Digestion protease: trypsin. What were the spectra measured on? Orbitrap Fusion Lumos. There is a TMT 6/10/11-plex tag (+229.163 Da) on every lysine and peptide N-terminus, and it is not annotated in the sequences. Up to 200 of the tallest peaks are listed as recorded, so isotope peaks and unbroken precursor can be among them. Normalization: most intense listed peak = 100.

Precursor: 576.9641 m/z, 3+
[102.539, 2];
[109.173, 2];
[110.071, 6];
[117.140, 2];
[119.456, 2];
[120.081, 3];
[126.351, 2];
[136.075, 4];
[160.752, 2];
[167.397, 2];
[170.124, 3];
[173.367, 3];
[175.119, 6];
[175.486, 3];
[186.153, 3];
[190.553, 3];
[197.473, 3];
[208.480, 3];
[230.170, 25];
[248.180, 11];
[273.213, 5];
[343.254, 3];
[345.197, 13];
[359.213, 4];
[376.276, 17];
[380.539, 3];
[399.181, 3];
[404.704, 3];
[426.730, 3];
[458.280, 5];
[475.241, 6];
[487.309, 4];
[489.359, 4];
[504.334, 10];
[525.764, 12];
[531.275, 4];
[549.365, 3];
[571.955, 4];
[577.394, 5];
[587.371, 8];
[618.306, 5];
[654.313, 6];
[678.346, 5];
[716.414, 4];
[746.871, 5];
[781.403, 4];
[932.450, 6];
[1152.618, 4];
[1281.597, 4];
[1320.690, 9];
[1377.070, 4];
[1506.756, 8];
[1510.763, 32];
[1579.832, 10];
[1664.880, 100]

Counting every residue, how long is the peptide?
Peptide length = 9 residues.

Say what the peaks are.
{"376.276": "y(1)+", "504.334": "y(2)+", "345.197": "b(1)+", "531.275": "b(2)+", "678.346": "b(3)+", "475.241": "b(5)++", "487.309": "y(2)-NH3+", "587.371": "y(3)-CH4SO+", "716.414": "y(4)-CH4SO+", "1320.690": "y(8)-CH4SO+", "932.450": "b(5)-NH3+", "120.081": "Imm-F", "230.170": "cleaved tag"}

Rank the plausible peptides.
* DWFRDEM[Oxidation]QK, 99%

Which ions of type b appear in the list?
b1, b2, b3 and b5.

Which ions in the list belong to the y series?
y1 and y2.